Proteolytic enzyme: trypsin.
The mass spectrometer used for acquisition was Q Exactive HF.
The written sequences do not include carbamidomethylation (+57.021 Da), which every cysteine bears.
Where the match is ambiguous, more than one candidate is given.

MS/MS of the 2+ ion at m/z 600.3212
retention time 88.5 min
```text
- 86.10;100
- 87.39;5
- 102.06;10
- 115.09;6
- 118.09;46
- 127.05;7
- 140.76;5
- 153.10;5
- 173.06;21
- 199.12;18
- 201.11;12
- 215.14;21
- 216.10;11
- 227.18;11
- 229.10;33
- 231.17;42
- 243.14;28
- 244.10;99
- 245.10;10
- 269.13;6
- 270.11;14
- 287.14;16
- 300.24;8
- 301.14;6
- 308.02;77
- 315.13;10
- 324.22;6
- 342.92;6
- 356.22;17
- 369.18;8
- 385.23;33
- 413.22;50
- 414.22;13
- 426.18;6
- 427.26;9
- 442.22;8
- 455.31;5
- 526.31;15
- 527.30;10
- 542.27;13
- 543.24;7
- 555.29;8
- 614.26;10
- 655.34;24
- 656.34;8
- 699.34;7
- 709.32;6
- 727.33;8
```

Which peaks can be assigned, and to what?
118.09 -> y1, 231.17 -> y2, 173.06 -> b2, 244.10 -> b3, 315.13 -> b4, 614.26 -> b7, 727.33 -> b8, 216.10 -> a3, 287.14 -> a4, 413.22 -> internal PMAI, 427.26 -> internal AIIE, 86.10 -> L/I immonium, 102.06 -> E immonium

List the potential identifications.
GDAAPMAIIELV
How sure: 0.99

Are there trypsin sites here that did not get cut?
There are none.

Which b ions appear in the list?
b2, b3, b4, b7 and b8.

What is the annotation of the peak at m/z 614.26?
mz=614.26; ion=b7; description=the first 7 residues (GDAAPMA), charge 1+

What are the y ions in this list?
y1 and y2.